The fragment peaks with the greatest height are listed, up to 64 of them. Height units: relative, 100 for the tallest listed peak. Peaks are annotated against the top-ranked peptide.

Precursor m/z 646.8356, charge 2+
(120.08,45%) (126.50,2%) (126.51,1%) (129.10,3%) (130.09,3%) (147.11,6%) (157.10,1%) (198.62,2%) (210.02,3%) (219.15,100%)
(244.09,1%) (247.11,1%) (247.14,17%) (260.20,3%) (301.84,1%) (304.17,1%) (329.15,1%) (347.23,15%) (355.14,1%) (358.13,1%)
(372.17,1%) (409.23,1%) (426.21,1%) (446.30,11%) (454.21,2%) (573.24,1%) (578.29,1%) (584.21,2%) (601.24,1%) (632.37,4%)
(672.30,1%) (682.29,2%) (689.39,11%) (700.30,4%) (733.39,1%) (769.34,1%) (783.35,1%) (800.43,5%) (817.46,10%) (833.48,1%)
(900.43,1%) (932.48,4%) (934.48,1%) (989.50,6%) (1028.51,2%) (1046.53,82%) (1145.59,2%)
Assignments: 304.17 y2, 932.48 y7, 1046.53 y8, 1145.59 y9, 247.14 b2, 989.50 b8, 1028.51 y8-H2O, 219.15 a2, 244.09 internal NE
What it could be:
1. FVNELETRER 80%

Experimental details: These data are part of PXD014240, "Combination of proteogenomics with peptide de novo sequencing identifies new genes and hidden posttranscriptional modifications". Origin (species): Sordaria macrospora. Recorded for this sample: strain: R19027 (wild type); genotype: wild type; genome: PRJNA391581; material: mycelium; time: 7 days; medium: BMM liquid medium; method: trypsin digestion, pH 8. Enzymatic digestion was performed using trypsin.